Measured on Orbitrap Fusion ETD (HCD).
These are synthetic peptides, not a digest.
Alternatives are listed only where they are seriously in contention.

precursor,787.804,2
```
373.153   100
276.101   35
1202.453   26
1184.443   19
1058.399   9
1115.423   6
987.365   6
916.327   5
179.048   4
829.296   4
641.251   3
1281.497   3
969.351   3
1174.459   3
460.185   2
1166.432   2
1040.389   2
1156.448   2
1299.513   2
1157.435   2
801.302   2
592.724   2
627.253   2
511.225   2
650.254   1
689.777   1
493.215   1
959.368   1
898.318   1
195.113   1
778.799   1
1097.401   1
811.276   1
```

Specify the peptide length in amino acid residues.
It contains 16 residues.

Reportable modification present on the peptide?
Modified: yes (carbamidomethylation on C16).

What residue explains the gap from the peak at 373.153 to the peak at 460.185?
Observed difference: 87.032. Matching residue: serine (S). Residue mass: 87.032.

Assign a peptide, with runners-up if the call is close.
GSDTDSEHSAAGSPPC(cam)
Reliability: high
Could also be: none close

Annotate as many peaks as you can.
373.153 y3, 276.101 y2, 1202.453 b13, 1184.443 b13-H2O, 1058.399 b11, 1115.423 b12, 987.365 b10, 916.327 b9, 179.048 y1, 829.296 b8, 1281.497 b14-H2O, 969.351 b10-H2O, 1174.459 a13, 460.185 y4, 1040.389 b11-H2O, 1299.513 b14, 801.302 a8, 592.724 b13-H2O²⁺, 650.254 b14²⁺, 689.777 b15-H2O²⁺, 959.368 a10, 898.318 b9-H2O, 195.113 int(PP), 778.799 precursor-H2O²⁺, 1097.401 b12-H2O, 811.276 b8-H2O

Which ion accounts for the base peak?
The ion at m/z 373.153 is y3, corresponding to the last 3 residues (PPC), charge 1+.